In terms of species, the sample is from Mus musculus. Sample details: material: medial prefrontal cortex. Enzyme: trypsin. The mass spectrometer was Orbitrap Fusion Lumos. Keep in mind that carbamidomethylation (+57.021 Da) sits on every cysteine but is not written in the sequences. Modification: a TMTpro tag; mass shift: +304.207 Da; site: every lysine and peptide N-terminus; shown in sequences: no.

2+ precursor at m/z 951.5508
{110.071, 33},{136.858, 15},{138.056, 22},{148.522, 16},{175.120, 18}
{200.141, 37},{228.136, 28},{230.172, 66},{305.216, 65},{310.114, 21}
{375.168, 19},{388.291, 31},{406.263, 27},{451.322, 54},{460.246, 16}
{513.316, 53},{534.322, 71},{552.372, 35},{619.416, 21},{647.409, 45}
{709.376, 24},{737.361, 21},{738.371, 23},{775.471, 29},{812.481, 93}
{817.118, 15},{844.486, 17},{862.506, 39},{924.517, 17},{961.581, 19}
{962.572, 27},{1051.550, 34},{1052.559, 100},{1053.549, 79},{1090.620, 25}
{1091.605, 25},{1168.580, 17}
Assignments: 451.322 -> y1 +K | 552.372 -> y2 +T | 812.481 -> y4 +PY | 406.263 -> b1 +T | 534.322 -> b2 +Q | 647.409 -> b3 +I | 775.471 -> b4 +Q | 862.506 -> b5 +S | 961.581 -> b6 +V | 1090.620 -> b7 +E | 924.517 -> y5-NH3 | 844.486 -> b5-H2O | 619.416 -> a3 | 305.216 -> tag ion
Candidates:
1. TQIQSVEPYTK: very strong, 99%
Modifications: only the fixed ones | Molecular formula: C73[13C]14H142N16[15N]4O26 | Monoisotopic mass: 1901.0755 Da | Bonds covered: 9 of 10 | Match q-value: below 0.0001 | Source protein: Signal transducer and activator of transcription 3 (Stat3, P42227) | Observed mass: 1901.087 Da | Order taken from the database: P8-Y9